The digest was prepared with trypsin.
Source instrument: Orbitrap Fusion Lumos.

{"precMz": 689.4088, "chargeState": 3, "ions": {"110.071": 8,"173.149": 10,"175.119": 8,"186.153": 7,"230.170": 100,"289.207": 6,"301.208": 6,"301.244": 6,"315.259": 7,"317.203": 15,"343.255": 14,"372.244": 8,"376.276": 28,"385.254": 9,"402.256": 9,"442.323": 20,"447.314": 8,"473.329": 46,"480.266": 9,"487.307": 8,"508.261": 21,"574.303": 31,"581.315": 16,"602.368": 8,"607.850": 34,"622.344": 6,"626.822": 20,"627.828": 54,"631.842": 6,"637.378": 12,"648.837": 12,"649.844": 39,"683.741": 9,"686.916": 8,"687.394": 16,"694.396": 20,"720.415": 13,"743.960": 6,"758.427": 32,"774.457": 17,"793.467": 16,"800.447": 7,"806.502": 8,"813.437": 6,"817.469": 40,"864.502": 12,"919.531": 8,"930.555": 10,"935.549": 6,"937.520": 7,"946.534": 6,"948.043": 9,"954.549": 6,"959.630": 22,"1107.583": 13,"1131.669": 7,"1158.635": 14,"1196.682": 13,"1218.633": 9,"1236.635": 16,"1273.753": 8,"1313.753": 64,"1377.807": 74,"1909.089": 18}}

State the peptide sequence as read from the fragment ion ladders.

The uncharged mass of the precursor at m/z 689.4088 (3+) is 2065.205 Da.

y series read C-terminus first; origin at water plus a proton (19.018):
y1 376.276: +357.258 = K(+229.16)
y2 473.329: +97.053 = P
y3 602.368: +129.039 = E
y4 959.630: +357.262 = K(+229.16)
y6 1131.669: +172.039 = a gap (could be D + G, in either order)
y8 1273.753: +142.084 = a mass that would fit A + A
Subtracting the last y ion from MH+: 792.46 = a gap of unknown composition

From a start of one proton (1.007), the b ions read from the N-terminal end:
b1 317.203: +316.196 = S with the terminal +229.16
b2 480.266: +163.063 = Y
b3 581.315: +101.049 = T
b4 694.396: +113.081 = L/I
b5 793.467: +99.071 = V
b6 864.502: +71.035 = A
b7 935.549: +71.047 = A
b9 1107.583: +172.034 = a gap (could be D + G, in either order)

These steps get as far as (tmt)-SYTLVAA[172.034]K(tmt)EPK(tmt), leaving the gaps open. Leu and Ile weigh the same, so both are written L.

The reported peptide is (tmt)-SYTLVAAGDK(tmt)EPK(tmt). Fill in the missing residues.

172.034: GD, 172.048 by calculation
Total: 2065.203 Da calculated, 2065.205 Da from the precursor.

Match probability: 99%
Peak identities:
376.276 → y1
473.329 → y2
602.368 → y3
959.630 → y4
1131.669 → y6
1273.753 → y8
637.378 → y8^2
686.916 → y9^2
317.203 → b1
480.266 → b2
581.315 → b3
694.396 → b4
793.467 → b5
864.502 → b6
935.549 → b7
1107.583 → b9
289.207 → a1
683.741 → p-17^3
230.170 → whole tag